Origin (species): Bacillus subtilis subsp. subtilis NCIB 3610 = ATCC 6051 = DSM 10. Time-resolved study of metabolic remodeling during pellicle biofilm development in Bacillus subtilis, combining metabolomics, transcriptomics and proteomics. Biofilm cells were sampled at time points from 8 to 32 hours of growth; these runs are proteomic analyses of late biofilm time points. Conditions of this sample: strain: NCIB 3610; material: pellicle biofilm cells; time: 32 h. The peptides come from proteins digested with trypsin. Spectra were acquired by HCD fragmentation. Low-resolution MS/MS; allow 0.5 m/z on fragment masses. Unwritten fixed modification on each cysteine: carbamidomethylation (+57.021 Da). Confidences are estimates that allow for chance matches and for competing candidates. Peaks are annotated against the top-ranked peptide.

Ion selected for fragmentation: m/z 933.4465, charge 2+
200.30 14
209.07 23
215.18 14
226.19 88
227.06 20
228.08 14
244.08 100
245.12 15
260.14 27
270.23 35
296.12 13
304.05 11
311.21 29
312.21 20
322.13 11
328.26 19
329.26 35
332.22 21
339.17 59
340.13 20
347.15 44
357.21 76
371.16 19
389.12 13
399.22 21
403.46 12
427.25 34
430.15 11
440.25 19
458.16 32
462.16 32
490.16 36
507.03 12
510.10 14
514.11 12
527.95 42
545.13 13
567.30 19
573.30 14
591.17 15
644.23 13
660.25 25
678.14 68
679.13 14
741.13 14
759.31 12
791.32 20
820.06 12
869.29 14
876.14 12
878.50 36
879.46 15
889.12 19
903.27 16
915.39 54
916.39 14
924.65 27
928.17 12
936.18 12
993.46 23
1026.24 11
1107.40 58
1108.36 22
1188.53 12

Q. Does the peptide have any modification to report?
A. No modifications to list.

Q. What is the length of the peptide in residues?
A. Peptide length = 17 residues.

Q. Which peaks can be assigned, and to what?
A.
244.08  b2
357.21  b3
678.14  y6
339.17  b3-18
1107.40  y10
347.15  y3
878.50  y8
329.26  a3
462.16  y4
458.16  b4
260.14  y2
924.65  precursor-18^2+
660.25  b6
993.46  y9
1108.36  y10 isotope
791.32  y7
591.17  y5
879.46  y8 isotope
679.13  y6 isotope
545.13  b5 or y10-18^2+
1188.53  b11
759.31  b7
876.14  y16^2+
430.15  a4

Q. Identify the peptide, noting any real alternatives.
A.
1) DKLTSDVNDSISEDSIK (prob. 90%)